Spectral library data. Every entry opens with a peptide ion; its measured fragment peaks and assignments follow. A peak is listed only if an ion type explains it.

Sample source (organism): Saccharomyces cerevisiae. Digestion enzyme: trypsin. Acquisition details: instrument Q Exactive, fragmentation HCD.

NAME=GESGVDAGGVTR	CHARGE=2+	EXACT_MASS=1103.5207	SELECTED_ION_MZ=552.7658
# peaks
> x=84.045 i=16 assignment=imm E-H2O
> x=102.056 i=10 assignment=imm E
> x=112.087 i=16 assignment=imm R-NH3
> x=159.075 i=32 assignment=a2
> x=175.118 i=26 assignment=y1
> x=187.070 i=49 assignment=b2
> x=258.143 i=9 assignment=internal-GVT
> x=313.113 i=9 assignment=b4-H2O
> x=489.272 i=51 assignment=y5
> x=560.311 i=55 assignment=y6
> x=675.341 i=100 assignment=y7
> x=831.418 i=20 assignment=y9
> x=918.456 i=17 assignment=y10
Confidence in the match: 0.99

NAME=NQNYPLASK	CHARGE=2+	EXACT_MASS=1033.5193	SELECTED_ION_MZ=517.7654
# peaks
> x=84.044 i=12 assignment=imm Q-NH3
> x=84.081 i=32 assignment=imm K-NH3
> x=86.097 i=50 assignment=imm L/I
> x=87.055 i=52 assignment=a1
> x=101.071 i=82 assignment=imm Q
> x=129.101 i=44 assignment=y1-H2O
> x=130.086 i=28 assignment=y1-NH3
> x=136.076 i=23 assignment=imm Y
> x=147.112 i=48 assignment=y1
> x=183.150 i=14 assignment=internal-PL-CO
> x=211.143 i=15 assignment=internal-PL
> x=226.083 i=62 assignment=b2-NH3
> x=234.144 i=48 assignment=y2
> x=243.108 i=45 assignment=b2
> x=282.180 i=27 assignment=internal-PLA
> x=305.179 i=43 assignment=y3
> x=357.152 i=12 assignment=b3
> x=418.264 i=17 assignment=y4
> x=515.316 i=100 assignment=y5
> x=678.379 i=31 assignment=y6
> x=792.417 i=26 assignment=y7
Confidence in the match: 0.99

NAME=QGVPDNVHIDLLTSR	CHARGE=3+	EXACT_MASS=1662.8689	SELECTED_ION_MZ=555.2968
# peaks
> x=168.077 i=32 assignment=b2-H2O
> x=175.118 i=48 assignment=y1
> x=186.087 i=45 assignment=b2
> x=268.130 i=29 assignment=b3-NH3
> x=285.155 i=27 assignment=b3
> x=327.129 i=42 assignment=internal-PDN
> x=415.200 i=27 assignment=b8-H2O^2
> x=460.581 i=38 assignment=y12^3
> x=476.282 i=25 assignment=y4
> x=477.773 i=35 assignment=y8^2
> x=549.291 i=33 assignment=p-H2O^3
> x=563.256 i=30 assignment=internal-PDNVH
> x=589.368 i=64 assignment=y5
> x=641.841 i=30 assignment=y11^2
> x=690.369 i=84 assignment=y12^2
> x=690.866 i=86 assignment=y12^2 isotope
> x=692.337 i=27 assignment=b7-H2O
> x=704.391 i=100 assignment=y6
> x=817.472 i=82 assignment=y7
> x=954.530 i=83 assignment=y8
Confidence in the match: 0.99